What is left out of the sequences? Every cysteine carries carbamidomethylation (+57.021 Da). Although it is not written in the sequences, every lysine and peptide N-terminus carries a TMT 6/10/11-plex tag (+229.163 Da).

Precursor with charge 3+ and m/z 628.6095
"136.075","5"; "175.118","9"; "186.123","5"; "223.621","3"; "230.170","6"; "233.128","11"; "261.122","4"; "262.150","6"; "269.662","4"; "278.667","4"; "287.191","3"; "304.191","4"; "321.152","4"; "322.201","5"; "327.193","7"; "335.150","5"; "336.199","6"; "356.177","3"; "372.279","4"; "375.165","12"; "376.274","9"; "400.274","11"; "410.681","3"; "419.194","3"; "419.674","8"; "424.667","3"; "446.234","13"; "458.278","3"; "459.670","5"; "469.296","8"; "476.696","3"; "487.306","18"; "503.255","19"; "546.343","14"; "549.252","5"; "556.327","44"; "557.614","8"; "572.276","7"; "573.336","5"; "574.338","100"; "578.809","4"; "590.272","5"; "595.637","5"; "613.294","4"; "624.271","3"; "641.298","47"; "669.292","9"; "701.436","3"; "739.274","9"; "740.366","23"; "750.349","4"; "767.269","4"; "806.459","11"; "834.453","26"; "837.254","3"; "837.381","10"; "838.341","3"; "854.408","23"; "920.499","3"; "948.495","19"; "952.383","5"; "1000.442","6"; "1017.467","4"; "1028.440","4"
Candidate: GISSPYNVS[Phospho]S[Phospho]GPSSR - confident
Molecular formula: C70[13C]4H121N20[15N]O32P2 | Calculated mass: 1882.8066 Da | Precursor mass error: +0.0 ppm | Share of listed intensity explained: 61% | Bonds covered: 11 of 14 | Protein's organism: Danio rerio
Marked peaks: immonium Y (136.075), y1 (175.118), y4++ (223.621), cleaved tag (230.170), internal-PY-CO (233.128), internal-PY (261.122), y2 (262.150), b1 (287.191), a2 (372.279), internal-PYN (375.165), b2 (400.274), y8-H3PO4++ (419.674), y4 (446.234), b3-H2O (469.296), y9-H3PO4++ (476.696), b3 (487.306), y5 (503.255), a4 (546.343), b4-H2O (556.327), y6-H3PO4 (572.276), b4 (574.338), y7-H3PO4 (739.274), a6 (806.459), b6 (834.453), y7 (837.254), y8-H3PO4 (838.341), a7 (920.499), b7 (948.495), y9-H3PO4 (952.383)

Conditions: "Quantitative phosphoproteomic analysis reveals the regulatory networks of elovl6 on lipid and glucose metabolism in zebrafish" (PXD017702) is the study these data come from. The analysed material came from Danio rerio. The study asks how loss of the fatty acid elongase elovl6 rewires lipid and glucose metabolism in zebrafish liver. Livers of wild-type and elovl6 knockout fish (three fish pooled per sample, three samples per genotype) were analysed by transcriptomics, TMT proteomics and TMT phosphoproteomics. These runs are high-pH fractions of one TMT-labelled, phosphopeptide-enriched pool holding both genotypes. Experimental condition: material: liver; extract: IMAC phosphopeptide enrichment; tmt mix: wild type and elovl6 knockout livers. Proteolysis: trypsin. For these measurements the instrument was Q Exactive Plus and fragmentation was done by HCD.